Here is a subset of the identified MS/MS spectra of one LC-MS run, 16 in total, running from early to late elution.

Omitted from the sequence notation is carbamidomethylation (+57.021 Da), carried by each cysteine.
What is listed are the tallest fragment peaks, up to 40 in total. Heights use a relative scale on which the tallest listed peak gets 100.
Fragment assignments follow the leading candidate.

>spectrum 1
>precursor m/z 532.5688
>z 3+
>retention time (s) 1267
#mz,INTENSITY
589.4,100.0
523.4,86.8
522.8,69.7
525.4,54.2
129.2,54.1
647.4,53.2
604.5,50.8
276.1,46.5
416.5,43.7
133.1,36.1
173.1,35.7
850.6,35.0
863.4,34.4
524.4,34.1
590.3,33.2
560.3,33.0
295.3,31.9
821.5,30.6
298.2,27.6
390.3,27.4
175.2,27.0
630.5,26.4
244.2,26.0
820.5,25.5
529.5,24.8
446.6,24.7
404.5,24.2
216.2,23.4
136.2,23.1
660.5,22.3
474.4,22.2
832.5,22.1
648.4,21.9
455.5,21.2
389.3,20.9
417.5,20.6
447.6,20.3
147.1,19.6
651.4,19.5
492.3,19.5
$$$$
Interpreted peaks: y1 +R (175.2) | y4 +PCQ (560.3) | y5 +S (647.4) | y7 +GK (832.5) | y8++ +D (474.4) | y9++ +P (522.8) | y10++ +Y (604.5) | b2 +DC (276.1) | b3 +L (389.3) | b7 (821.5) | imm(Y) (136.2) | y5 isotope (648.4)
Candidate: DCLYPDGKSPCQR
P(correct): 99%
Formula: C65H102N20O23S2 | Share of listed intensity explained: 31% | Species: Exaiptasia diaphana | Precursor neutral mass: 1594.685 Da

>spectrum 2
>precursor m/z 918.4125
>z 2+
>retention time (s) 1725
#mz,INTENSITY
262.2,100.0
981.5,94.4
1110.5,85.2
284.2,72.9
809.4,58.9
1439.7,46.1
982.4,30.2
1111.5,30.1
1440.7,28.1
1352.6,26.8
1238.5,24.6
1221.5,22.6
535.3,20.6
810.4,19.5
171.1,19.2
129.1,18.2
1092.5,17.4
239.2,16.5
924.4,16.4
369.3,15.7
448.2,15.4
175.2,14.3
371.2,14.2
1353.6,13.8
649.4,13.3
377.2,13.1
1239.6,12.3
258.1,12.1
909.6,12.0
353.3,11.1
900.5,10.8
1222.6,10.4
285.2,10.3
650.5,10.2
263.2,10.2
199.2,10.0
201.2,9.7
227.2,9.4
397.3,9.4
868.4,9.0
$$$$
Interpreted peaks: y1 +R (175.2) | y2 +S (262.2) | y3 +D (377.2) | y4 +A (448.2) | y5 +S (535.3) | y6 +N (649.4) | y7 +C (809.4) | y8 +D (924.4) | y9 +G (981.5) | y10 +E (1110.5) | y11 +Q (1238.5) | y12 +N (1352.6) | y13 +S (1439.7) | b2 +IG (171.1) | b3 +I (284.2) | b4 +I (397.3) | y10-H2O (1092.5) | y11-NH3 (1221.5) | a4 (369.3) | prec-H2O++ (909.6) | y7 isotope (810.4) | y9 isotope (982.4) | y10 isotope (1111.5) | y11-NH3 isotope (1222.6) | y11 isotope (1239.6) | y12 isotope (1353.6) | y13 isotope (1440.7)
Candidate: IGIISNQEGDCNSADSR
P(correct): 99%
Formula: C71H118N24O31S | Share of listed intensity explained: 85% | Species: Exaiptasia diaphana | Precursor neutral mass: 1834.810 Da

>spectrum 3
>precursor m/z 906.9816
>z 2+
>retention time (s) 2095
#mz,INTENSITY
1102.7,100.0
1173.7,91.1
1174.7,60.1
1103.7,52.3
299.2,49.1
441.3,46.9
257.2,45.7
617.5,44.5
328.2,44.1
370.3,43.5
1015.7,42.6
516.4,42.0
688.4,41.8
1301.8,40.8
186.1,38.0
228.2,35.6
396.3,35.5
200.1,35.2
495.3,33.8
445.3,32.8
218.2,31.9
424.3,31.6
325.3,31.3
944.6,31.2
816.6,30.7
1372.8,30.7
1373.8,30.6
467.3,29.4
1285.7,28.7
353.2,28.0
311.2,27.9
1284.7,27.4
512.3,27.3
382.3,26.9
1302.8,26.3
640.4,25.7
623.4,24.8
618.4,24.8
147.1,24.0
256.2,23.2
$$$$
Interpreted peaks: y1 +K (147.1) | y2 +A (218.2) | y4 +QV (445.3) | y5 +A (516.4) | y6 +T (617.5) | y7 +A (688.4) | y8 +Q (816.6) | y9 +Q (944.6) | y10 +A (1015.7) | y11 +S (1102.7) | y12 +A (1173.7) | y13 +Q (1301.8) | y14 +A (1372.8) | b3 +AAL (256.2) | b4 +N (370.3) | b5 +A (441.3) | b6 +A (512.3) | b7 +Q (640.4) | y2-H2O (200.1) | y3-H2O (299.2) | y13-NH3 (1284.7) | b4-NH3 (353.2) | b5-NH3 (424.3) | b6-NH3 (495.3) | b7-NH3 (623.4) | a3 (228.2) | y11 isotope (1103.7) | y12 isotope (1174.7) | y13 isotope (1302.8) | y14 isotope (1373.8)
Candidate: AALNAAQASAQQATAQVAK
P(correct): 99%
Formula: C75H129N25O27 | Share of listed intensity explained: 78% | Species: Exaiptasia diaphana | Precursor neutral mass: 1811.949 Da

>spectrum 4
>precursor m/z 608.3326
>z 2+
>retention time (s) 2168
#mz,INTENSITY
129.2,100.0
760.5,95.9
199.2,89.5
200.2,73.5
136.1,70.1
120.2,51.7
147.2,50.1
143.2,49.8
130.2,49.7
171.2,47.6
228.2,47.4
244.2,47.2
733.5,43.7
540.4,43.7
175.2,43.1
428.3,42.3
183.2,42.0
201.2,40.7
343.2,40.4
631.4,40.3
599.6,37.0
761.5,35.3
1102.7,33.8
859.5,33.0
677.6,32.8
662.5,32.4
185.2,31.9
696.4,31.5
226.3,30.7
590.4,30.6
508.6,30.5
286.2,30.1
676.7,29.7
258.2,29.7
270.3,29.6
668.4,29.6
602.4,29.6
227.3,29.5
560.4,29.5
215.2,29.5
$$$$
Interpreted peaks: y1 +K (147.2) | y5 (560.4) | y6 +A (631.4) | y7 +E (760.5) | y11 (1102.7) | b2 +LG (171.2) | b3 +D (286.2) | b4 +G (343.2) | y1-H2O (129.2) | a2 (143.2) | a3 (258.2) | a5 or y8-H2O++ (428.3) | prec-H2O++ (599.6) | y7 isotope (761.5)
Candidate: LGDGIEALQTAK
P(correct): 99%
Formula: C52H90N14O19 | Share of listed intensity explained: 38% | Species: Exaiptasia diaphana | Precursor neutral mass: 1214.651 Da

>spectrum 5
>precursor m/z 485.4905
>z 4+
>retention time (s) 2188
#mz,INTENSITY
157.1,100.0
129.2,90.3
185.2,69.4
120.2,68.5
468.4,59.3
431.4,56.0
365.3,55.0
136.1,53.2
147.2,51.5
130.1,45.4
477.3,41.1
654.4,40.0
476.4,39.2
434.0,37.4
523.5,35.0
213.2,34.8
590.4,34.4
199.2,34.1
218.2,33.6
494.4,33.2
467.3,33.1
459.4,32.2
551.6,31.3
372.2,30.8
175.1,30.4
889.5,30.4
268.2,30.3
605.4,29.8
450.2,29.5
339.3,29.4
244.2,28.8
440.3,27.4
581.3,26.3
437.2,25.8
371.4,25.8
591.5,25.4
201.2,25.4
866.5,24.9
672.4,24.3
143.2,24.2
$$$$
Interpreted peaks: y1 +K (147.2) | y2 +A (218.2) | y3 +F (365.3) | y4 +E (494.4) | y5 +C (654.4) | y7 +PD (866.5) | b2 +AI (185.2) | y1-H2O (129.2) | y2-NH3 (201.2) | a2 (157.1) | imm(F) (120.2) | imm(Y) (136.1)
Candidate: AILAHKEFYPDCEFAK
P(correct): 90%
Formula: C90H131N21O25S | Share of listed intensity explained: 41% | Species: Exaiptasia diaphana | Precursor neutral mass: 1937.933 Da

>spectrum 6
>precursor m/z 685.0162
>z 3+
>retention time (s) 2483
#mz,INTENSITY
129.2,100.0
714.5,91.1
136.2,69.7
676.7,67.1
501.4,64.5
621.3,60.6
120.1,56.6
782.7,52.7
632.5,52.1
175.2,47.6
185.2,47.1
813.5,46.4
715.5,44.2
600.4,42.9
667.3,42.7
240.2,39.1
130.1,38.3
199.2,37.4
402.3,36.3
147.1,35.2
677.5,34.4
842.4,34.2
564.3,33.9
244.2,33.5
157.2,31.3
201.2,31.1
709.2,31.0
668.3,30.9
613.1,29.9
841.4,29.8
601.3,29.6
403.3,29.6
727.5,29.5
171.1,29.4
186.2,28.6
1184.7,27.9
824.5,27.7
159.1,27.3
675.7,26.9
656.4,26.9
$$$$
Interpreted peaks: y1 +R (175.2) | y3 +VK (402.3) | y4 +V (501.4) | y5 +V (600.4) | y6 +N (714.5) | y7 +V (813.5) | y13++ (709.2) | y14++ +F (782.7) | b2 +[-17.0265]-QK (240.2) | b13++ (727.5) | y1-H2O (157.2) | y12-H2O++ (656.4) | imm(F) (120.1) | imm(Y) (136.2) | y6 isotope (715.5)
Candidate: [-17.0265]-QKYSFSENDGTVNVVVKR
P(correct): 99%
Formula: C90H141N25O30 | Share of listed intensity explained: 42% | Species: Exaiptasia diaphana | Precursor neutral mass: 2052.027 Da

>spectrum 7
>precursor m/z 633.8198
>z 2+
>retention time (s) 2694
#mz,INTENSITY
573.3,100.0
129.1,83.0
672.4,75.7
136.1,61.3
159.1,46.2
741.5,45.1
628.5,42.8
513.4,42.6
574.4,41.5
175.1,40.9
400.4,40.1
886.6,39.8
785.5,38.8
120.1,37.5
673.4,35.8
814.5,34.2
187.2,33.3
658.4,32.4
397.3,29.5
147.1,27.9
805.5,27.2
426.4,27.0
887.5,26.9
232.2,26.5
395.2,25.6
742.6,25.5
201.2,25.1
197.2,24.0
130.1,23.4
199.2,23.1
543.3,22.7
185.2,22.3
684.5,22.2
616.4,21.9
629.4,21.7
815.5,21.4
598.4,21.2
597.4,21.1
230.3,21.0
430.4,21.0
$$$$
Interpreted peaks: y1 +R (175.1) | y2 +G (232.2) | y4 +VV (430.4) | y5 +L (543.3) | y6 +D (658.4) | y7 +F (805.5) | b2-H2O (199.2) | imm(F) (120.1)
Candidate: ESSGTFDLVVGR
P(correct): 90%
Formula: C54H87N15O20 | Share of listed intensity explained: 17% | Species: Exaiptasia diaphana | Precursor neutral mass: 1265.625 Da

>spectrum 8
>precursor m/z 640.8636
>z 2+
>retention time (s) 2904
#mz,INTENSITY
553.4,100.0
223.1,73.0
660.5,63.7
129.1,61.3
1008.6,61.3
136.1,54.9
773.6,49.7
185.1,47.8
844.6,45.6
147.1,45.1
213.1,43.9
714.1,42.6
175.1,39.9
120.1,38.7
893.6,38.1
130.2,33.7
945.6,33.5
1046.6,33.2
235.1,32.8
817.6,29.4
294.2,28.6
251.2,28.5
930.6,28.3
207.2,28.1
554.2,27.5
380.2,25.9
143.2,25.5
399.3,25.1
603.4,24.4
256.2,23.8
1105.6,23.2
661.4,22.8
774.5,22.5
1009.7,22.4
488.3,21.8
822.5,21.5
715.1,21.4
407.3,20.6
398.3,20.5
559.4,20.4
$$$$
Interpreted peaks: y1 +R (175.1) | y4 +SIL (488.3) | y5 +A (559.4) | y6 +T (660.5) | y7 +I (773.6) | y8 +A (844.6) | y9 +T (945.6) | y10 +T (1046.6) | b2 +YA (235.1) | b6-H2O (603.4) | a2 (207.2) | y6 isotope (661.4) | y7 isotope (774.5)
Candidate: YATTAITASILR
P(correct): 99%
Formula: C57H97N15O18 | Share of listed intensity explained: 30% | Species: Exaiptasia diaphana | Precursor neutral mass: 1279.713 Da

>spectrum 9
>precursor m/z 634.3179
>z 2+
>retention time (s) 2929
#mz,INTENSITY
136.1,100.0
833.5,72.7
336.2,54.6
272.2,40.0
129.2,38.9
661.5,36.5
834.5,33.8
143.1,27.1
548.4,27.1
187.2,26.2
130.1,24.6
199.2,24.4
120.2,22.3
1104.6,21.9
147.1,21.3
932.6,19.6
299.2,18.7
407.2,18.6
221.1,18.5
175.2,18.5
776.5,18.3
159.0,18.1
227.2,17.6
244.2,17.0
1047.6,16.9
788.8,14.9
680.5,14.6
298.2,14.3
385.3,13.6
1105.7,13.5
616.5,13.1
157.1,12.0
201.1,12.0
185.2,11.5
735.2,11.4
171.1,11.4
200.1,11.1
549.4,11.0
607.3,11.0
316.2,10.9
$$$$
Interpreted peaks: y1 +R (175.2) | y2 +P (272.2) | y3 +I (385.3) | y4 +Y (548.4) | y5 +I (661.5) | y6 +D (776.5) | y7 +G (833.5) | y8 +V (932.6) | y9 +D (1047.6) | y10 +G (1104.6) | b2 +YG (221.1) | b3 +D (336.2) | b6 +VGD (607.3) | y1-H2O (157.1) | a4 (407.2) | y4 isotope (549.4) | y7 isotope (834.5) | y10 isotope (1105.7)
Candidate: YGDVGDIYIPR
P(correct): 99%
Formula: C58H86N14O18 | Share of listed intensity explained: 49% | Species: Exaiptasia diaphana | Precursor neutral mass: 1266.621 Da

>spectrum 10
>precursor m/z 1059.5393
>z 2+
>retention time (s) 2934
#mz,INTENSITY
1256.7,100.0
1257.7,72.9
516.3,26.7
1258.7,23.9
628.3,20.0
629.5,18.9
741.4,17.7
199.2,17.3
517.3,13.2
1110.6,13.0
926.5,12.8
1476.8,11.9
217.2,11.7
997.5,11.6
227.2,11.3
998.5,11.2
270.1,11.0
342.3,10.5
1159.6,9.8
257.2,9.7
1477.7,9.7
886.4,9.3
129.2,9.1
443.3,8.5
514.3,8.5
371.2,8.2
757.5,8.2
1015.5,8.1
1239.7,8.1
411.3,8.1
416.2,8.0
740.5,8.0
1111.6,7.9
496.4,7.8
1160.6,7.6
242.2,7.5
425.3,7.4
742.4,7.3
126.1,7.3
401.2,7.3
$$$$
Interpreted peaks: y5 (516.3) | y6 +I (629.5) | y7 +Q (757.5) | y8 +E (886.4) | y9 +E (1015.5) | y11 +GS (1159.6) | y12 +P (1256.7) | y14 +GY (1476.8) | b2 +LI (227.2) | b3 +D (342.3) | b4 +T (443.3) | b5 +A (514.3) | y1-H2O (129.2) | y2-H2O (242.2) | y7-NH3 (740.5) | y9-H2O (997.5) | y12-NH3 (1239.7) | b4-H2O (425.3) | b5-H2O (496.4) | a2 (199.2) | y11 isotope (1160.6) | y12 isotope (1257.7) | y14 isotope (1477.7)
Candidate: LIDTAQGYPGSEEQIGQAIK
P(correct): 99%
Formula: C92H148N24O33 | Share of listed intensity explained: 67% | Species: Exaiptasia diaphana | Precursor neutral mass: 2117.064 Da

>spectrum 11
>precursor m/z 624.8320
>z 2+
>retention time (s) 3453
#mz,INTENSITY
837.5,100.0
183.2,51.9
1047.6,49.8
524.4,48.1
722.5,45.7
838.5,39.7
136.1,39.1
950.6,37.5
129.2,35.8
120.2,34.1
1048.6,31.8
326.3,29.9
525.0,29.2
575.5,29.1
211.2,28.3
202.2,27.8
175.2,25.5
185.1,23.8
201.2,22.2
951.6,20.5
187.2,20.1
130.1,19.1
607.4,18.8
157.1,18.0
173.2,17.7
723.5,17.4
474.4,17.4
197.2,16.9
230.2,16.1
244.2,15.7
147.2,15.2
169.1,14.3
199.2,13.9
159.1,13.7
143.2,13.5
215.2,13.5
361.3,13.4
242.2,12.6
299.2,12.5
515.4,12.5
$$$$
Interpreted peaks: y1 +R (175.2) | y3 +SV (361.3) | y4 +L (474.4) | y5 +T (575.5) | y6 +F (722.5) | y7 +D (837.5) | y8 +L (950.6) | y9 +P (1047.6) | y9++ (524.4) | b2 +SN (202.2) | b3 +P (299.2) | y1-H2O (157.1) | y9-H2O++ (515.4) | b2-NH3 (185.1) | imm(F) (120.2) | y6 isotope (723.5) | y7 isotope (838.5) | y8 isotope (951.6) | y9 isotope (1048.6)
Candidate: SNPLDFTLSVR
P(correct): 99%
Formula: C55H89N15O18 | Share of listed intensity explained: 57% | Species: Exaiptasia diaphana | Precursor neutral mass: 1247.649 Da

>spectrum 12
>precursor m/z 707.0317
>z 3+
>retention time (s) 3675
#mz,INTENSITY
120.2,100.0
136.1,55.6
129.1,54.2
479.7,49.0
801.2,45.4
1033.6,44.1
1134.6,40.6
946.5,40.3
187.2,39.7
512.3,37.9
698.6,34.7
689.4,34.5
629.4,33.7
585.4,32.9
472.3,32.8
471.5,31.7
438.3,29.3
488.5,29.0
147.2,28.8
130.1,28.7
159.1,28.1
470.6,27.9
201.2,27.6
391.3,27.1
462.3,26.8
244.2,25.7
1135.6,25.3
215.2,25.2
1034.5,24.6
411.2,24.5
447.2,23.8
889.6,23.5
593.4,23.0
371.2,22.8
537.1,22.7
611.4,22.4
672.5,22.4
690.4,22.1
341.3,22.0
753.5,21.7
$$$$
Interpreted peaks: y1 +K (147.2) | y3 +YT (411.2) | y4 +T (512.3) | y5 +V (611.4) | y8 +GDY (946.5) | y9 +S (1033.6) | y10 +T (1134.6) | b2 +LT (215.2) | b4 +QE (472.3) | b5 +L (585.4) | b6 +L (698.6) | y1-H2O (129.1) | y5-H2O (593.4) | a2 (187.2) | imm(Y) (136.1) | y9 isotope (1034.5) | y10 isotope (1135.6)
Candidate: LTQELLTSVTSGDYVTYTK
P(correct): 99%
Formula: C94H151N21O34 | Share of listed intensity explained: 45% | Species: Exaiptasia diaphana | Precursor neutral mass: 2118.073 Da

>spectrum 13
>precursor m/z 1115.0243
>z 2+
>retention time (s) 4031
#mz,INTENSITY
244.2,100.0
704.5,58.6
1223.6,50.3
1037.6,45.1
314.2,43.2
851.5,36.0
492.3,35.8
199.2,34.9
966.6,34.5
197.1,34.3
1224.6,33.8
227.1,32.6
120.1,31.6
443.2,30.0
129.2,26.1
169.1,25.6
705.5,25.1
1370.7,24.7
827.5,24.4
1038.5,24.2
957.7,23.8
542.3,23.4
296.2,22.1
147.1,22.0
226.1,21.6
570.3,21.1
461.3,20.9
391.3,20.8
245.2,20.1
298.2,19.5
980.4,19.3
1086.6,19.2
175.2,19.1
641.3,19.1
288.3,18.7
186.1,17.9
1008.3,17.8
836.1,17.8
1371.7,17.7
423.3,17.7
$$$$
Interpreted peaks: y1 +K (147.1) | y2 +P (244.2) | y3 +F (391.3) | y4 +T (492.3) | y6 +PD (704.5) | y7 +F (851.5) | y8 +E (980.4) | y9 +G (1037.6) | y11 +GE (1223.6) | y12 +F (1370.7) | y17++ (966.6) | b2 +VP (197.1) | b3 +T (298.2) | y1-H2O (129.2) | y2-H2O (226.1) | y17-H2O++ (957.7) | a2 (169.1) | imm(F) (120.1) | y6 isotope (705.5) | y9 isotope (1038.5) | y11 isotope (1224.6) | y12 isotope (1371.7)
Candidate: VPTPESFTFGEGEFPDTFPK
P(correct): 99%
Formula: C105H145N21O33 | Share of listed intensity explained: 63% | Species: Exaiptasia diaphana | Precursor neutral mass: 2228.034 Da

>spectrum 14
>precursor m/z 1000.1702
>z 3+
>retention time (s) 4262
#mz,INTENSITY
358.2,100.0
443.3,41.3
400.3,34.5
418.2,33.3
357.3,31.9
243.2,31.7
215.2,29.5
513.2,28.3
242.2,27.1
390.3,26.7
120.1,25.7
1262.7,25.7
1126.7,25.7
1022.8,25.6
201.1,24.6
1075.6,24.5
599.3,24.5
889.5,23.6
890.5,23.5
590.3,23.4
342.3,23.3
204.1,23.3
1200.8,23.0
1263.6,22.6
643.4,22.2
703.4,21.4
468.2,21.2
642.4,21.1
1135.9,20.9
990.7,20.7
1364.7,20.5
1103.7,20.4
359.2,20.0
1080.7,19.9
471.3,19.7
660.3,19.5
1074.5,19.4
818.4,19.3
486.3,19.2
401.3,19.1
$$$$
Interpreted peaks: y3++ +FLK (204.1) | y9 (1126.7) | y18++ (1022.8) | y21++ +IQD (1200.8) | b2 +LE (243.2) | b3 +D (358.2) | b4 +I (471.3) | b5 +Q (599.3) | y2-H2O (242.2) | y3-NH3 (390.3) | a2 (215.2) | a9 (1074.5) | y8++ or y13-H2O+++ (513.2) | imm(F) (120.1) | b3 isotope (359.2)
Candidate: LEDIQIQDFGEVGEVSITKDDM[+15.9949]LFLK
P(correct): 90%
Formula: C133H212N30O46S | Share of listed intensity explained: 43% | Species: Exaiptasia diaphana | Precursor neutral mass: 2997.489 Da

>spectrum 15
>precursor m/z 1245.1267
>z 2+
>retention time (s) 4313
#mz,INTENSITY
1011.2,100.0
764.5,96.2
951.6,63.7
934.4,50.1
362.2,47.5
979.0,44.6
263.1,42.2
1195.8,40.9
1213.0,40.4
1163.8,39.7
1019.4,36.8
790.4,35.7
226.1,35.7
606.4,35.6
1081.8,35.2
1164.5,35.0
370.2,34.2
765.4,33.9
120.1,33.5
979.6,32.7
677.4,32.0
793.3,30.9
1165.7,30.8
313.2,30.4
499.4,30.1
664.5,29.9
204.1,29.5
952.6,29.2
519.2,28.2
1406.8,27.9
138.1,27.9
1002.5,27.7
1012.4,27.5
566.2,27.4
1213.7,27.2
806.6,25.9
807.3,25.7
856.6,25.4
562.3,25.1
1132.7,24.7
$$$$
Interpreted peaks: y4 (519.2) | y5 +S (606.4) | y6 +A (677.4) | y7 +S (764.5) | y9 +GI (934.4) | y10 +F (1081.8) | y18++ (1011.2) | y22++ (1195.8) | b6 (566.2) | b10 (1019.4) | b11 +L (1132.7) | b10-NH3 (1002.5) | imm(F) (120.1) | y7 isotope (765.4)
Candidate: VPQSGPPNELLEM[+15.9949]FGISASCIVK
P(correct): 99%
Formula: C109H177N27O35S2 | Share of listed intensity explained: 41% | Species: Exaiptasia diaphana | Precursor neutral mass: 2488.239 Da

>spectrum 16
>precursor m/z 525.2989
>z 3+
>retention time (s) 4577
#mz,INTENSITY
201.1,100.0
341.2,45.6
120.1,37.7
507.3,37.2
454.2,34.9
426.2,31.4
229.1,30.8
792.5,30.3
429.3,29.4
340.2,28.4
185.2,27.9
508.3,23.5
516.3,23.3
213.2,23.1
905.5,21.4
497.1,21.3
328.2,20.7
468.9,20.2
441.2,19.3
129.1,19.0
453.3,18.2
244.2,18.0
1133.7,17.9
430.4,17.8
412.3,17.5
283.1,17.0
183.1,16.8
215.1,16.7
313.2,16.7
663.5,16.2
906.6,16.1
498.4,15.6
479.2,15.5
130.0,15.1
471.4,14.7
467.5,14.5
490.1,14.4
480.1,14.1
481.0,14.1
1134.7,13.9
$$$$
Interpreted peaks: y4 (429.3) | y4++ (215.1) | y6 +SF (663.5) | y7 +E (792.5) | y8 +L (905.5) | y8++ (453.3) | y9+++ +L (340.2) | y10 +D (1133.7) | b2 +DL (229.1) | b4 +LV (441.2) | y1-H2O (129.1) | a2 (201.1) | imm(F) (120.1) | y10 isotope (1134.7)
Candidate: DLLVDLLESFPGKK
P(correct): 90%
Formula: C73H120N16O22 | Share of listed intensity explained: 42% | Species: Exaiptasia diaphana | Precursor neutral mass: 1572.875 Da

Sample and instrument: The sample derives from Exaiptasia diaphana. Host fraction separated from symbionts by centrifugation, freeze-dried; proteins from metabolite-extraction pellet by filter-aided prep (SDC, reduction, alkylation, trypsin), C18 desalting; nanoLC C18 gradient, Orbitrap Fusion Lumos DDA top-20 HCD, ion-trap MS2. Protein digestion was performed with trypsin. Fragmentation by HCD; spectra measured on Orbitrap Fusion Lumos. The fragment scans are low resolution (about ±0.5 m/z).